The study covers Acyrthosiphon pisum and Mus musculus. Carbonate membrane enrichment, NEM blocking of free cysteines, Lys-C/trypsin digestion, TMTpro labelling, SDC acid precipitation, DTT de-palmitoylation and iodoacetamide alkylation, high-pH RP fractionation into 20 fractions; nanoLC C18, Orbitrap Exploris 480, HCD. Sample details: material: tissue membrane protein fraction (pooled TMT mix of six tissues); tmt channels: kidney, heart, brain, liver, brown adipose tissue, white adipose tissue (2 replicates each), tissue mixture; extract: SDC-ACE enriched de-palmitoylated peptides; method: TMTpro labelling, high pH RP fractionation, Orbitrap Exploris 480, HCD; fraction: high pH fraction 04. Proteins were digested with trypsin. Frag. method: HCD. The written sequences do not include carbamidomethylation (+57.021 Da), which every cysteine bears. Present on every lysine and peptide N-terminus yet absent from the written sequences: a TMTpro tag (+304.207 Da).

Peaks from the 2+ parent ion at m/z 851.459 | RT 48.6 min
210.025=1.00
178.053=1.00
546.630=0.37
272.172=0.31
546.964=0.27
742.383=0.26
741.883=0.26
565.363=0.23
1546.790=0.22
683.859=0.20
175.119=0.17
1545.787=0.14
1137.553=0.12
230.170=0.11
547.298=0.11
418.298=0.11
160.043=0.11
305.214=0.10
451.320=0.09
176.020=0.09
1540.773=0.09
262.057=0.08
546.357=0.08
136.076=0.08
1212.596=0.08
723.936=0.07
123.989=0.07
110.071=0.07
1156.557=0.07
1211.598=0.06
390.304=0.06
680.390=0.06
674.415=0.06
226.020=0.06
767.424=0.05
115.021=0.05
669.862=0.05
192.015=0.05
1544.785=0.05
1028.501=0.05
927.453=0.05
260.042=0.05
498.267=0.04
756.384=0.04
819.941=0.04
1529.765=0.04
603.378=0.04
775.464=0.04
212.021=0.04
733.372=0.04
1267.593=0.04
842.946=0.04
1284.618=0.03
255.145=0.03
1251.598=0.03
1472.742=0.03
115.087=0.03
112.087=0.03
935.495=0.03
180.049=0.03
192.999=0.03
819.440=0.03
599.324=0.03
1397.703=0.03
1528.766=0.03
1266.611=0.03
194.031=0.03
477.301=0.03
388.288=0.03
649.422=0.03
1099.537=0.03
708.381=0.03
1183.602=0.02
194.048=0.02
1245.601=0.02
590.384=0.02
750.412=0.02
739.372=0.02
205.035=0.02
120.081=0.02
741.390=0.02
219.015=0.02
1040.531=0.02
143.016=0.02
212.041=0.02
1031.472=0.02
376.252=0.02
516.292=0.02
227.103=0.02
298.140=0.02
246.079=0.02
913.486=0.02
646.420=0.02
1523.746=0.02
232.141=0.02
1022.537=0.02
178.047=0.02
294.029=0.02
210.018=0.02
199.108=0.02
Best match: LQGATCSN[Deamidated]NK - 99%
Mods: deamidation on N8; Formula: C58[13C]14H122N16[15N]4O24S; Calculated mass: 1700.9013 Da; Share of listed intensity explained: 18%; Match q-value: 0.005; Protein match: Cytoplasmic dynein 1 heavy chain 1 (Dync1h1, Q9JHU4); Species: Mus musculus; Observed mass: 1700.903 Da; Residues whose order the peaks leave open: none
Ions assigned: cleaved tag 305.214; a1 390.304; b1 418.298; y1 451.320; b2 546.357; y2 565.363; b3 603.378; a4 646.420; b4 674.415; y3 680.390; y4 767.424; b5 775.464; p-NH3(2+) 842.946; y5 927.453; b6 935.495; y6 1028.501; y7 1099.537; b8 1137.553; y8 1156.557; b9 1251.598; y9-H2O 1266.611; y9-NH3 1267.593; y9 1284.618